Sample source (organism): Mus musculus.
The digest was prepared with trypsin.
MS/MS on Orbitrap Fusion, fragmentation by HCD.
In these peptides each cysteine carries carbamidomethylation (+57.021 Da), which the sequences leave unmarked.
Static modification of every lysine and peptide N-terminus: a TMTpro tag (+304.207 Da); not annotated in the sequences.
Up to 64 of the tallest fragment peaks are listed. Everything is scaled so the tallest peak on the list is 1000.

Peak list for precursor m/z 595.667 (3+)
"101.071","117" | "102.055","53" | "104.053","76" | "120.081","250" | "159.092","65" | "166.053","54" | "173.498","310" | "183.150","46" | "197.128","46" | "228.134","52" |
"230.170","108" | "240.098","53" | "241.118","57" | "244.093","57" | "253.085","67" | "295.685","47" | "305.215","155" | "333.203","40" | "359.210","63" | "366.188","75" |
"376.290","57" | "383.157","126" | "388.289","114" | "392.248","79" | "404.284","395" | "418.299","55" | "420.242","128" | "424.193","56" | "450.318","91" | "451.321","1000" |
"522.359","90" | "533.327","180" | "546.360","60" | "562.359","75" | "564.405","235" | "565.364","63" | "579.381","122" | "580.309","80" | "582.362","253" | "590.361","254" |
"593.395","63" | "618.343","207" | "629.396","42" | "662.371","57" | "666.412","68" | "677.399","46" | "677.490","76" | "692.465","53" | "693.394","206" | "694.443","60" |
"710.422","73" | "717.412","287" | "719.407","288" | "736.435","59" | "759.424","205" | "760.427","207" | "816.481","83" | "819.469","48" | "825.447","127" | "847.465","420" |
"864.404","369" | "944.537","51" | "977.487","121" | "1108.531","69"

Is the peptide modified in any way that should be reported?
No, none to report.

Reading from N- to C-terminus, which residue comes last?
Lysine (K).

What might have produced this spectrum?
VWEQIDQMK
Confidence: secure
Close rivals: none found

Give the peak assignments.
y1 (451.32) | y2 (582.36) | y3 (710.42) | y4 (825.45) | b1 (404.28) | b2 (590.36) | b3 (719.41) | b4 (847.47) | y3-NH3 (693.39) | a1 (376.29) | a4 (819.47) | imm. Q (101.07) | imm. E (102.06) | imm. M (104.05) | imm. W (159.09) | tag ion (305.22)

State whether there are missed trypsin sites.
Missed cleavages: none.